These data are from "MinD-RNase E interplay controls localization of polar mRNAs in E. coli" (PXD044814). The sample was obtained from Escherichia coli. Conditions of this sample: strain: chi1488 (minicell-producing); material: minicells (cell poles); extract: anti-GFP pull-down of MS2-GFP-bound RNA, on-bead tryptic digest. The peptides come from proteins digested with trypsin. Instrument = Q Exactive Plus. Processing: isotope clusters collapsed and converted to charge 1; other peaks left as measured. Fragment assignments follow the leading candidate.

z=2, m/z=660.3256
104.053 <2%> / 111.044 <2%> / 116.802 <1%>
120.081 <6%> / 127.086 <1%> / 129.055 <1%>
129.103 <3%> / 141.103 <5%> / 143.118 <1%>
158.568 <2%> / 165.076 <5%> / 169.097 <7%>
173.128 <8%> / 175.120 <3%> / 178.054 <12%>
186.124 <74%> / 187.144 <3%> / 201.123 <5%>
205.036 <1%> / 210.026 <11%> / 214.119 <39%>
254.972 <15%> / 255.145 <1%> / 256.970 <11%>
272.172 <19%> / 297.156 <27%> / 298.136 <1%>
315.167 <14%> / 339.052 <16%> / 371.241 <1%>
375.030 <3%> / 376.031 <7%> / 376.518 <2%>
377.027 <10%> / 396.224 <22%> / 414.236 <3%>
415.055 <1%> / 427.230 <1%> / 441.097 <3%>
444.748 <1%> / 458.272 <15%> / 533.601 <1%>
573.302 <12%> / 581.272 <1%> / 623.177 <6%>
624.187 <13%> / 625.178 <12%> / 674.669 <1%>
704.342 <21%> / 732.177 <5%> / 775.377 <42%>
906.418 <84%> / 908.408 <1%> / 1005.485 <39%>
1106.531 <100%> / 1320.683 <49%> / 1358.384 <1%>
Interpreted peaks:
immonium M: 104.053
internal-VT-CO: 173.128
y1: 175.120
a2: 186.124
internal-VT: 201.123
b2: 214.119
y2-NH3: 255.145
y2: 272.172
b3-H2O: 297.156
b3-NH3: 298.136
b3: 315.167
y3: 371.241
b4-H2O: 396.224
b4: 414.236
y4: 458.272
y5: 573.302
y6: 704.342
y7: 775.377
y8: 906.418
y9: 1005.485
y10: 1106.531
Matches: {"NVTVMAMDSVPR": 0.99}
PTMs: none
Elemental formula: C54H94N16O18S2
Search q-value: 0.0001
Organism: Escherichia coli
Neutral mass: 1318.637 Da
Residues whose order the peaks leave open: N1-V2